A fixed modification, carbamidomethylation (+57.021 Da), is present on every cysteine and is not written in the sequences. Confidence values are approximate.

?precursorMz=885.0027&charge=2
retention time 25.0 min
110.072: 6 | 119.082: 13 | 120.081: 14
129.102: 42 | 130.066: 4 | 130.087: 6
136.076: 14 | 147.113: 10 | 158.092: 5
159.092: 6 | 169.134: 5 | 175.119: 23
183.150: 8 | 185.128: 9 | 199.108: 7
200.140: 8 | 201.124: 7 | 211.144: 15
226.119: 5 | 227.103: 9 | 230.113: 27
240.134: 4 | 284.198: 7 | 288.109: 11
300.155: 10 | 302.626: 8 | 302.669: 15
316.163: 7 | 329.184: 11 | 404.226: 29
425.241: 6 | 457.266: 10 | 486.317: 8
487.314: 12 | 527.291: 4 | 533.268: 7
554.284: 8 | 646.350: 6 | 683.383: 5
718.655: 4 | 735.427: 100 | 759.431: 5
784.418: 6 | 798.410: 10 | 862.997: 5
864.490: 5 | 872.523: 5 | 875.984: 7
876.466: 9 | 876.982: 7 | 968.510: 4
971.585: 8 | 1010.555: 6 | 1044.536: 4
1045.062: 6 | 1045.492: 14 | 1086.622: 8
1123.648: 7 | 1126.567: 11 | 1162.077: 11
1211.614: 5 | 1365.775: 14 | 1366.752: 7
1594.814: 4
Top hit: LADAGVRDVLILEATGR
Confidence: 0.99
Elemental formula: C76H133N23O25; Theoretical neutral mass: 1767.9843 Da; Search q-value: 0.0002
Fragment assignments:
110.072: 6 ? | 119.082: 13 ? | 120.081: 14 ?
129.102: 42 ? | 130.066: 4 ? | 130.087: 6 ?
136.076: 14 ? | 147.113: 10 ? | 158.092: 5 y1-NH3
159.092: 6 ? | 169.134: 5 ? | 175.119: 23 y1
183.150: 8 ? | 185.128: 9 b2 | 199.108: 7 ?
200.140: 8 ? | 201.124: 7 ? | 211.144: 15 ?
226.119: 5 ? | 227.103: 9 ? | 230.113: 27 int ATG
240.134: 4 ? | 284.198: 7 ? | 288.109: 11 ?
300.155: 10 b3 | 302.626: 8 ? | 302.669: 15 ?
316.163: 7 y3-NH3 | 329.184: 11 ? | 404.226: 29 y4
425.241: 6 ? | 457.266: 10 ? | 486.317: 8 ?
487.314: 12 ? | 527.291: 4 ? | 533.268: 7 y5
554.284: 8 ? | 646.350: 6 y6 | 683.383: 5 b7
718.655: 4 ? | 735.427: 100 y14²⁺ | 759.431: 5 y7
784.418: 6 y15-NH3²⁺ | 798.410: 10 b8 | 862.997: 5 ?
864.490: 5 ? | 872.523: 5 y8 | 875.984: 7 parent-H2O²⁺
876.466: 9 ? | 876.982: 7 ? | 968.510: 4 ?
971.585: 8 y9 | 1010.555: 6 b10 | 1044.536: 4 ?
1045.062: 6 ? | 1045.492: 14 ? | 1086.622: 8 y10
1123.648: 7 b11 | 1126.567: 11 ? | 1162.077: 11 ?
1211.614: 5 ? | 1365.775: 14 b13 | 1366.752: 7 ?
1594.814: 4 ?

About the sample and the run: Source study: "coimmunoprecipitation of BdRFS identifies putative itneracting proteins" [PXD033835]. The sample derives from Brachypodium distachyon. The sample: material: leaf; health: healthy; extract: co-immunoprecipitation eluate, in-gel trypsin digest. Enzymatic digestion was performed using trypsin. Peptides were fragmented with HCD and the spectra were recorded on Q Exactive HF.